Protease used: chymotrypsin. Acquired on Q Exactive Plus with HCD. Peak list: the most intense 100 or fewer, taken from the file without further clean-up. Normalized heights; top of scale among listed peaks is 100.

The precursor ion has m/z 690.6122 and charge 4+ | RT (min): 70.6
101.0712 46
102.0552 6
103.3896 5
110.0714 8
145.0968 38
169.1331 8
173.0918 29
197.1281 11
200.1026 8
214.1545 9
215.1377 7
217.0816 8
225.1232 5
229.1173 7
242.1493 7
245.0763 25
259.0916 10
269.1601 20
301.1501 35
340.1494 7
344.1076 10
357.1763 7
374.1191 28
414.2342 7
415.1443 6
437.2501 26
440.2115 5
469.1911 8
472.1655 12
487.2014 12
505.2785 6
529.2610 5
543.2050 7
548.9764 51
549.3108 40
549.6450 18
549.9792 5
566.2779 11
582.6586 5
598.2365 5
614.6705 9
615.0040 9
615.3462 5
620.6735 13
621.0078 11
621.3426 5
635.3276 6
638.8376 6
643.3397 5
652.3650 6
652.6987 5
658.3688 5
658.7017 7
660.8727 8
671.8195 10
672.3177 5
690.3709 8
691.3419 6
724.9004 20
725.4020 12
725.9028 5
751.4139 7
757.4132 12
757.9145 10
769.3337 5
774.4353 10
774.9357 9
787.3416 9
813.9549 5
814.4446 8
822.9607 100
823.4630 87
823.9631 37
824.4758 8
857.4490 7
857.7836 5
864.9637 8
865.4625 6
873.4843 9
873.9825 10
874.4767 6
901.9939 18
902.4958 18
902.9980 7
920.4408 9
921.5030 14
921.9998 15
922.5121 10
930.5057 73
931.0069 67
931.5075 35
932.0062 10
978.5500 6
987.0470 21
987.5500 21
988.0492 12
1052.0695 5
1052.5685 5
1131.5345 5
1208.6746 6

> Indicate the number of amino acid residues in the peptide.
Number of residues: 26.

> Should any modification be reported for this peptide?
Modifications to report: none.

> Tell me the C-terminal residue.
L/I, leucine or isoleucine.

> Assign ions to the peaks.
m/z 822.9607: y15++
m/z 823.4630: y15++ M+1
m/z 930.5057: y18++
m/z 931.0069: y18++ M+1
m/z 548.9764: y15+++
m/z 101.0712: imm(Q)
m/z 549.3108: y15+++ M+1
m/z 145.0968: a2
m/z 823.9631: y15++ M+2
m/z 301.1501: b3
m/z 931.5075: y18++ M+2
m/z 173.0918: b2
m/z 374.1191: int. DEE
m/z 437.2501: y4
m/z 245.0763: int. DE
m/z 987.0470: y19++
m/z 987.5500: y19++ M+1
m/z 724.9004: y13++
m/z 269.1601: y2
m/z 549.6450: y15+++ M+2
m/z 902.4958: y17++ M+1
m/z 901.9939: y17++
m/z 921.9998: y18-H2O++ M+1
m/z 921.5030: y18-H2O++
m/z 620.6735: y18+++
m/z 725.4020: y13++ M+1
m/z 988.0492: y19++ M+2
m/z 487.2014: int. LDEE
m/z 621.0078: y18+++ M+1
m/z 197.1281: int. PV
m/z 259.0916: int. EE
m/z 774.4353: y14++
m/z 932.0062: y18++ M+3
m/z 873.9825: y16++ M+1
m/z 787.3416: b7
m/z 214.1545: int. QL-CO
m/z 774.9357: y14++ M+1
m/z 873.4843: y16++
m/z 660.8727: y12++
m/z 169.1331: int. PV-CO
m/z 200.1026: int. AQ
m/z 217.0816: int. DE-CO
m/z 110.0714: imm(H)
m/z 814.4446: y15-NH3++
m/z 864.9637: y16-NH3++
m/z 414.2342: b4
m/z 229.1173: int. LD
m/z 242.1493: int. QL
m/z 751.4139: y7
m/z 902.9980: y17++ M+2
m/z 357.1763: int. QLD
m/z 658.7017: y19+++ M+1
m/z 102.0552: imm(E)
m/z 865.4625: y16-NH3++ M+1
m/z 874.4767: y16++ M+2
m/z 652.3650: y12-NH3++
m/z 725.9028: y13++ M+2
m/z 621.3426: y18+++ M+2
m/z 769.3337: b7-H2O
m/z 658.3688: y19+++
m/z 529.2610: b5
m/z 813.9549: y15-H2O++
m/z 549.9792: y15+++ M+3
m/z 582.6586: y16+++

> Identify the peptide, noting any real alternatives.
1) TAQLDEELGGTPVQSRVVQGKEPAHL [99%]